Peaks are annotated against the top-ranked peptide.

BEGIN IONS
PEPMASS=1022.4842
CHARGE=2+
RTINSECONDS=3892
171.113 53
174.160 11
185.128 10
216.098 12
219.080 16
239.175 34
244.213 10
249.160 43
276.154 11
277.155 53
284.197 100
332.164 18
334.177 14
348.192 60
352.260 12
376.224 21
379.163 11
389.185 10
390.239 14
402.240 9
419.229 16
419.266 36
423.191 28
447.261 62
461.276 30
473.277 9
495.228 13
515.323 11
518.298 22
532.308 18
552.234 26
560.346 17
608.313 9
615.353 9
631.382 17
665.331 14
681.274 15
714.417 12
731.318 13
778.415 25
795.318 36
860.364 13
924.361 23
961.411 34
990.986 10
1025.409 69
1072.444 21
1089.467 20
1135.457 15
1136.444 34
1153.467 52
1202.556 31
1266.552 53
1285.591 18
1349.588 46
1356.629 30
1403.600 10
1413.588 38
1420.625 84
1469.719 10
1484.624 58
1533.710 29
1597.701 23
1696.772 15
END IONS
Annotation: y2 +EK at 276.154 | y3 +M(ox) at 423.191 | y4 +E at 552.234 | y5 +E at 681.274 | y6 +N at 795.318 | y7 +E at 924.361 | y8 +T at 1025.409 | y9 +Q at 1153.467 | y10 +L at 1266.552 | y11 +M(ox) at 1413.588 | y12 +A at 1484.624 | y13 +L at 1597.701 | b2 +VA at 171.113 | b3 +I at 284.197 | b4 +Y at 447.261 | b5 +L at 560.346 | b6 +A at 631.382 | b7 +M(ox) at 778.415 | y6-CH4SO at 731.318 | y7-CH4SO at 860.364 | y8-CH4SO at 961.411 | y9-CH4SO at 1089.467 | y9-H2O at 1135.457 | y9-NH3 at 1136.444 | y10-CH4SO at 1202.556 | y11-CH4SO at 1349.588 | y12-CH4SO at 1420.625 | y13-CH4SO at 1533.710 | y14-CH4SO at 1696.772 | b7-CH4SO at 714.417 | a4 at 419.266 | AI internal at 185.128 | AM(ox) internal at 219.080 | IY-CO internal at 249.160 | IY internal at 277.155 | LAM(ox) internal at 332.164 | AIY internal at 348.192 | M(ox)LQ internal at 389.185 | IYL internal at 390.239 | AIYL internal at 461.276 | YLAM(ox) internal at 495.228
Peptide: VAIYLAM(ox)LQTENEEM(ox)EK - almost certain, 99%
Calculated monoisotopic mass: 2042.9540 Da
Precursor mass error: -0.1 ppm
Share of listed intensity explained: 80%
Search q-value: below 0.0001
From protein: Cortexillin II, putative (EHI_103430, C4LVI7)
Residues: 539-555
Taxon: Entamoeba histolytica
Stretches of unproven order: V1-A2, E16-K17

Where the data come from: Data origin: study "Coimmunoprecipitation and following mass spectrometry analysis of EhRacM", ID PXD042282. The sample material stems from Entamoeba histolytica HM-1:IMSS. Sample details: strain: HM-1:IMSS; material: trophozoites; genotype: HA-EhRacM overexpression; treatment: DSP crosslinking; medium: BIS medium; extract: anti-HA co-immunoprecipitation eluate. Proteolytic enzyme: trypsin. The instrument used was Orbitrap Fusion Lumos.